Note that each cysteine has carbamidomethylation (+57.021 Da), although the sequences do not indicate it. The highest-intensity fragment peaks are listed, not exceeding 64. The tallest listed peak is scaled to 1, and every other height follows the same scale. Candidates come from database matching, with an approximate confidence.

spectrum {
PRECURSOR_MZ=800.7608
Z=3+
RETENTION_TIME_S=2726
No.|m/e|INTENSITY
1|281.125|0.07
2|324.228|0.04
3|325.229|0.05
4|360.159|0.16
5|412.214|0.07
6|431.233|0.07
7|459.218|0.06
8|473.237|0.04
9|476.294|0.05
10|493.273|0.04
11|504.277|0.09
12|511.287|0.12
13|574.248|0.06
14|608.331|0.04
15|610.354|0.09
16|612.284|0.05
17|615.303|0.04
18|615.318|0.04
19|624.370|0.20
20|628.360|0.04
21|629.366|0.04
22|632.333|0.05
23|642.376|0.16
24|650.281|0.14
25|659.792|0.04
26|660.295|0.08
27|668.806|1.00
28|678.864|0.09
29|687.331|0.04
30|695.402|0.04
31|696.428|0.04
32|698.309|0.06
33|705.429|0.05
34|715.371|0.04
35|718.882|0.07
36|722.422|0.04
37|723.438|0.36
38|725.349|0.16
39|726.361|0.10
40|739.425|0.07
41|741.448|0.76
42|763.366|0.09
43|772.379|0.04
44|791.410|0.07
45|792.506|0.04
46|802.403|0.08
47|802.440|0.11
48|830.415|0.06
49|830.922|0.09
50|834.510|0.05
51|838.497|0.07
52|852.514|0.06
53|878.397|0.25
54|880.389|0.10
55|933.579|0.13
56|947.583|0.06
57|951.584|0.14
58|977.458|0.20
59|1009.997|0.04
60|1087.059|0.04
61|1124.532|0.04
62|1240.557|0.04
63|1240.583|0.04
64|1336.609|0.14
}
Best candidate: LVLGTGTVPILPDFVDLNEMEK
Conf.: 0.90
Calculated mass: 2399.2658 Da
Bond coverage: 10 of 21
Peaks accounted for:
mz,ion
668.806,y(11)^2
741.448,b(8)
723.438,b(8)-18
878.397,y(7)
624.370,b(7)-18
977.458,y(8)
725.349,y(12)^2
642.376,b(7)
951.584,b(10)
650.281,y(5)
1336.609,y(11)
933.579,b(10)-18
763.366,y(6)
830.922,y(14)^2 isotope
660.295,y(11)-17^2
838.497,b(9)
574.248,internal PDFVD
830.415,y(14)^2
324.228,internal PIL
473.237,internal LPDF
687.331,internal PDFVDL
659.792,y(11)-18^2
1124.532,y(9)
Looks chimeric with: YVGSGFSVGLQGSVNK (2+, m/z 799.91): y(5) 504.277, y(6) 632.333, b(7) 698.309, y(8) 802.440

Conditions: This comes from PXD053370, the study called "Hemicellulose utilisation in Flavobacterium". Material from Flavobacterium sp. F52 was analysed. Sample details: strain: DSM2064 (UW101); material: whole cells; medium: minimal A medium with xyloglucan. Protease for the digest: trypsin. Instrument: Orbitrap Fusion.